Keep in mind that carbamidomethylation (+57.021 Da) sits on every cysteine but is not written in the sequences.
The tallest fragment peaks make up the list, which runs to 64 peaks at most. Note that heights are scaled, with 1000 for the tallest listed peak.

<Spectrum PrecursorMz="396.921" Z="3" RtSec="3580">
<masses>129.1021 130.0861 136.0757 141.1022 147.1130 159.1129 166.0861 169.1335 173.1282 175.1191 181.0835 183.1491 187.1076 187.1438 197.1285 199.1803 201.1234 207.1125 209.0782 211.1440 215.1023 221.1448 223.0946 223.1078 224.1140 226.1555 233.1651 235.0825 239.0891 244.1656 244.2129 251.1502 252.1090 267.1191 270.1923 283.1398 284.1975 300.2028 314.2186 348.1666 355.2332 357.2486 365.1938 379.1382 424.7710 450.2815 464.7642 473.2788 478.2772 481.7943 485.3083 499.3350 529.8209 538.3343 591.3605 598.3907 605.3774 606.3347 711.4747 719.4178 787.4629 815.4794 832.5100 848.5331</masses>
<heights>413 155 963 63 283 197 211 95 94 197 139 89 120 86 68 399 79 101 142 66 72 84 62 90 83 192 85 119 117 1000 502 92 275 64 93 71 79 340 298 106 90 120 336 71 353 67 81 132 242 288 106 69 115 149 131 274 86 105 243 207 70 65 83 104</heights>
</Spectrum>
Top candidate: LINHLLQLPK, probability 99%
Mods: none; Calculated mass: 1187.7390 Da; Cleavages seen: 9 of 9; From protein: Ribosome biogenesis protein WDR12 homolog (EHI_118030, C4LYY7); Observed mass: 1187.741 Da; Order not shown by the fragments: none
Fragment assignments: 244.17 (y2), 129.10 (y1-H2O), 199.18 (a2), 424.77 (y7++), 365.19 (internal INH), 481.79 (y8++), 147.11 (y1), 598.39 (y5), 711.47 (y6), 478.28 (b4), 226.16 (y2-H2O), 130.09 (y1-NH3), 538.33 (y9++), 473.28 (y8-NH3++), 591.36 (b5), 357.25 (y3), 529.82 (y9-NH3++), 485.31 (y4), 848.53 (y7), 355.23 (internal LLQ), 832.51 (b7), 450.28 (a4), 815.48 (b7-NH3)

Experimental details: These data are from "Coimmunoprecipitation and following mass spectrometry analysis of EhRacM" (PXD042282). The sample derives from Entamoeba histolytica HM-1:IMSS. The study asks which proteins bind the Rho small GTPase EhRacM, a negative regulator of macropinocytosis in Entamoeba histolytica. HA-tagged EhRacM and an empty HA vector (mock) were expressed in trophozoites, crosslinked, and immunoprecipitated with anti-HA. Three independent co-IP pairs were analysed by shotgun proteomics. Sample conditions: strain: HM-1:IMSS; material: trophozoites; genotype: HA-EhRacM overexpression; treatment: DSP crosslinking; medium: BIS medium; extract: anti-HA co-immunoprecipitation eluate. Digestion of the proteins employed trypsin. Instrument = Orbitrap Fusion Lumos.